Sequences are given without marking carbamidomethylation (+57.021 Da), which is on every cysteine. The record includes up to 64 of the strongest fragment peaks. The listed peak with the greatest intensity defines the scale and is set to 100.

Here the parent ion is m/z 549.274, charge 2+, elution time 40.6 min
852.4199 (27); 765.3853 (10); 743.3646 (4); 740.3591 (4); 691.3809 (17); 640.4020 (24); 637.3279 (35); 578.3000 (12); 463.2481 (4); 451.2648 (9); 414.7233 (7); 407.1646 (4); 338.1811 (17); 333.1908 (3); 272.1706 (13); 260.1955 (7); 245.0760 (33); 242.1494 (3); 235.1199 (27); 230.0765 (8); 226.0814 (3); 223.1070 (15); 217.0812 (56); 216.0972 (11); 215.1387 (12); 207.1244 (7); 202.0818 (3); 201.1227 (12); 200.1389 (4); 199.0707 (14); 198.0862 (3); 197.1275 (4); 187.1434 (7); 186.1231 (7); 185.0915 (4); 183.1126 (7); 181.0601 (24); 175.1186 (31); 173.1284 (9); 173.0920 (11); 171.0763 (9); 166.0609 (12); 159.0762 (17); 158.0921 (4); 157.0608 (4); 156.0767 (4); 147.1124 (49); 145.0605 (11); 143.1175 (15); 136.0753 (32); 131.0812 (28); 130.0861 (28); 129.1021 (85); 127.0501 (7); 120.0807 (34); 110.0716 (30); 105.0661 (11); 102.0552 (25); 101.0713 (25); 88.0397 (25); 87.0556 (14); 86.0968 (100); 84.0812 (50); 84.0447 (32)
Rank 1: GDPHIACTVK
ID confidence: 0.99
Elemental formula: C46H76N14O15S | Theoretical neutral mass: 1096.5335 Da | Explained intensity: 36% | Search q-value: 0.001 | Observed mass: 1096.533 Da | Order taken from the database: G1-D2, A6-V9
Labelled peaks: 86.0968 is L/I immonium | 129.1021 is y1-H2O | 84.0812 is K-NH3 immonium | 147.1124 is y1 | 110.0716 is H immonium | 130.0861 is y1-NH3 | 88.0397 is D immonium | 691.3809 is y6 | 578.3000 is y5 | 145.0605 is a2 | 414.7233 is y7++ | 463.2481 is y8++ | 407.1646 is b4

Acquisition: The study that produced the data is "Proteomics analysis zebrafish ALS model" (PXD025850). The sample originates from Danio rerio. Sample details: material: whole larvae; time: 6 days post fertilization. The peptides result from digestion with trypsin. The instrument was Q Exactive.